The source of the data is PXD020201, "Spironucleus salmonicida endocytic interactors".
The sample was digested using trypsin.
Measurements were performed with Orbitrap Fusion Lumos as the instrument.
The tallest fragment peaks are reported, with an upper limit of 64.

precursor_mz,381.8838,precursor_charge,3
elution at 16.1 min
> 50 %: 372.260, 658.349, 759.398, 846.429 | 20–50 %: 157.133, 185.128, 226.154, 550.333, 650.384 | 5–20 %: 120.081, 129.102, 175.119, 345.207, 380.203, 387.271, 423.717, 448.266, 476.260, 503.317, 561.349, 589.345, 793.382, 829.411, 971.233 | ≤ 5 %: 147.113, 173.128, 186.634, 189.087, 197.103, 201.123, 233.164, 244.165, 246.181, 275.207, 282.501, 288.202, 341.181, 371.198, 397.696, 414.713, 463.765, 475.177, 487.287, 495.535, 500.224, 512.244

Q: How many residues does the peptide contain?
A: Residues: 11.

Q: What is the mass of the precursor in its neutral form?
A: Evaluating 3 × (m/z − 1.00728) gives 1142.630 Da.

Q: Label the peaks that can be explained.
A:
y1	147.113
y2	275.207
y3	372.260
y3(2+)	186.634
y4	487.287
y6	658.349
y7	759.398
y7(2+)	380.203
y8	846.429
y8(2+)	423.717
b2	185.128
y1-H2O	129.102
y7-H2O(2+)	371.198
y8-NH3	829.411
y8-H2O(2+)	414.713
a2	157.133
LS-CO internal	173.128
ST internal	189.087
LS internal	201.123
PK internal	226.154
DPK internal	341.181

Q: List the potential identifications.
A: LALSTGNDPKK, confident

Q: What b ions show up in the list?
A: b2.

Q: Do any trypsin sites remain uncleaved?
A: 1: after K10.

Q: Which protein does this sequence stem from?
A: ornithine decarboxylase (SS50377_14207, V6LPI9), residues 94 to 104.